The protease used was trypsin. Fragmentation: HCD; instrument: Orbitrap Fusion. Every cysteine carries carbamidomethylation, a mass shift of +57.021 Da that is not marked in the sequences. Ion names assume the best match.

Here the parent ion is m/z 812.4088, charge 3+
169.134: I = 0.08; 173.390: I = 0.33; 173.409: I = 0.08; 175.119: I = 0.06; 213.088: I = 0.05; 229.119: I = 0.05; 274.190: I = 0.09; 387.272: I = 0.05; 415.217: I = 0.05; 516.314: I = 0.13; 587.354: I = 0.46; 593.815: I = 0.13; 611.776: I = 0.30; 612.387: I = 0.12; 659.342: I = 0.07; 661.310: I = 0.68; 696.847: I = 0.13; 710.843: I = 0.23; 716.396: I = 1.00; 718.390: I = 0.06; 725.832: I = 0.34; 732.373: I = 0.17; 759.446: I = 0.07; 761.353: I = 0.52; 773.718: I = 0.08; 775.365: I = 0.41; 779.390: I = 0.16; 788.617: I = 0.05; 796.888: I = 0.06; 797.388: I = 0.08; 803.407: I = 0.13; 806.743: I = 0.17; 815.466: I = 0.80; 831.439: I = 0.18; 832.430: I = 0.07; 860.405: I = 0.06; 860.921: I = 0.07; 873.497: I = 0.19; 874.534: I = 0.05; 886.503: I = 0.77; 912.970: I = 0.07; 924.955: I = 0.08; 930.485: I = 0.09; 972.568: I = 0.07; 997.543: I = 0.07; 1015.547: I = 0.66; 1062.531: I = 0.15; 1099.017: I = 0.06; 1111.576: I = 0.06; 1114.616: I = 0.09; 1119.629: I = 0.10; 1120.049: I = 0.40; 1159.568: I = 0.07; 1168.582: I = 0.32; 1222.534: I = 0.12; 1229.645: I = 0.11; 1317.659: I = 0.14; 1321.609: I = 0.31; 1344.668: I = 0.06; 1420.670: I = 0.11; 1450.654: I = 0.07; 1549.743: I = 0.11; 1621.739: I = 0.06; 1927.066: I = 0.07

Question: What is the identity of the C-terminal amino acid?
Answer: That is arginine (R).

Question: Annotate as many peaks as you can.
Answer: a2 169.134 | y1 175.119 | internal PD 213.088 | internal VE 229.119 | y2 274.190 | y3 387.272 | y4 516.314 | y5 587.354 | b11(2+) 661.310 | b12(2+) 710.843 | y6 716.396 | b6 732.373 | b13(2+) 775.365 | y20(3+) 779.390 | parent-NH3(3+) 806.743 | y7 815.466 | b7 831.439 | y8 886.503 | y16(2+) 930.485 | y9-H2O 997.543 | y9 1015.547 | y18(2+) 1062.531 | y10 1114.616 | y19(2+) 1120.049 | y20-H2O(2+) 1159.568 | y20(2+) 1168.582 | y11 1229.645 | b11 1321.609 | y12 1344.668 | b12 1420.670

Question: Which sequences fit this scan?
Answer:
- VPDTYRVPYDDVEAVEAEIVR: confident, 99%